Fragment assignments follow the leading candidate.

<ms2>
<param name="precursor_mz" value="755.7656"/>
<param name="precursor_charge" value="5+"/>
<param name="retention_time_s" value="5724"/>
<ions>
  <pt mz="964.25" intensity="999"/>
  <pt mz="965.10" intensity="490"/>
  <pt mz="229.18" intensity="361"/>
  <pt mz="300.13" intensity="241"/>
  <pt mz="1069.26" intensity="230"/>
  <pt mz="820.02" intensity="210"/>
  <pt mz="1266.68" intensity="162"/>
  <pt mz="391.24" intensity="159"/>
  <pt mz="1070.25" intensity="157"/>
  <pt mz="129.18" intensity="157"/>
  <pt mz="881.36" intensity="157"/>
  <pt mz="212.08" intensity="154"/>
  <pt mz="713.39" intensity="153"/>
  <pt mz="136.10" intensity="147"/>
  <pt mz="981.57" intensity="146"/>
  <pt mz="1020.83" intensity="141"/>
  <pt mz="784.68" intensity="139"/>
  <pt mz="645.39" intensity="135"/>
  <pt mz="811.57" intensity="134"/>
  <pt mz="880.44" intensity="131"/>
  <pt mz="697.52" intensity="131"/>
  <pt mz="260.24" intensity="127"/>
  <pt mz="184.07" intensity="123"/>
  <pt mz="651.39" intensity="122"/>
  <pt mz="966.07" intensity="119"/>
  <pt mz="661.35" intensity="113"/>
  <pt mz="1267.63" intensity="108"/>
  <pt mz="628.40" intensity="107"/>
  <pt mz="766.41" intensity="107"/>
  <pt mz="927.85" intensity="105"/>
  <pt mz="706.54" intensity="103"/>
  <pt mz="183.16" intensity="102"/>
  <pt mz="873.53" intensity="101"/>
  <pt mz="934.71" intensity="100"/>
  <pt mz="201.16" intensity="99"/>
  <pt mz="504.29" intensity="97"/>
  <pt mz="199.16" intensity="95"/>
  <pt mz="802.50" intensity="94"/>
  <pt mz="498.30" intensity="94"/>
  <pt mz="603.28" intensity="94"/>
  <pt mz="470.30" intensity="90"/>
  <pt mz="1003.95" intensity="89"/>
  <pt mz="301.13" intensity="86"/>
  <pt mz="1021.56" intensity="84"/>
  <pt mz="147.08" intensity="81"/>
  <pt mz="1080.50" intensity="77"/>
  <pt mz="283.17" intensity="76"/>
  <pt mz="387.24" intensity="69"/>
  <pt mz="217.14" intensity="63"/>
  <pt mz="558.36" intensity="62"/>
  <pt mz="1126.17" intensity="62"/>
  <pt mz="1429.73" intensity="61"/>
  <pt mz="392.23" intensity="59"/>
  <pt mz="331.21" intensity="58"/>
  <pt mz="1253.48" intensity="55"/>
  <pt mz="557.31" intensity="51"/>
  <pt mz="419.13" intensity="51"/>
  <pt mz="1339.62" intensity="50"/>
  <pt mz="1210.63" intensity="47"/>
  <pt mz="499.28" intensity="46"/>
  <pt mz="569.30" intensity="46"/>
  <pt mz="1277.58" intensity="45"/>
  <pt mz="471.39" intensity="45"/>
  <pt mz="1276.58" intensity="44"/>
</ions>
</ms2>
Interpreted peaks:
m/z 147.08: y1
m/z 260.24: y2
m/z 391.24: y3
m/z 504.29: y4
m/z 651.39: y5
m/z 766.41: y6
m/z 880.44: y7
m/z 981.57: y8
m/z 1080.50: y9
m/z 1266.68: y11
m/z 1429.73: y12
m/z 964.25: y17²⁺
m/z 1020.83: y18²⁺
m/z 1069.26: y19²⁺
m/z 713.39: y19³⁺
m/z 1126.17: y20²⁺
m/z 927.85: y25³⁺
m/z 229.18: b2
m/z 300.13: b3
m/z 387.24: b4
m/z 603.28: b6
m/z 881.36: b8
m/z 706.54: b13²⁺
m/z 820.02: b15²⁺
m/z 129.18: y1-H2O
m/z 212.08: b2-NH3
m/z 283.17: b3-NH3
m/z 470.30: b5-H2O
m/z 201.16: a2
m/z 1003.95: y27³⁺ or b28³⁺
m/z 136.10: Imm-Y
m/z 392.23: y3 isotope
m/z 1267.63: y11 isotope
Interpretation: NNASTDYDLSDKSINPLGGFVHYGEVTNDFIMLK
Estimated confidence: almost certain, 99%
Other possibilities: -
Theoretical neutral mass: 3773.7883 Da; Mass error: +0.9 ppm; Intensity explained: 63%; Cleavages seen: 22 of 33; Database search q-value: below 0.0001; Neutral mass: 3773.792 Da

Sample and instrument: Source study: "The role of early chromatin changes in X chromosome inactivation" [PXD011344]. The sample originates from Mus musculus. Recorded for this sample: strain: TX1072 female embryonic stem cell line or derived clone; material: embryonic stem cell nuclear extract; extract: anti-FLAG immunoprecipitation, on-bead digest. Proteolysis was carried out with trypsin. Tandem mass spectra were obtained on Orbitrap Fusion by means of HCD fragmentation. Fragment masses are of low resolution, good to about 0.5 m/z.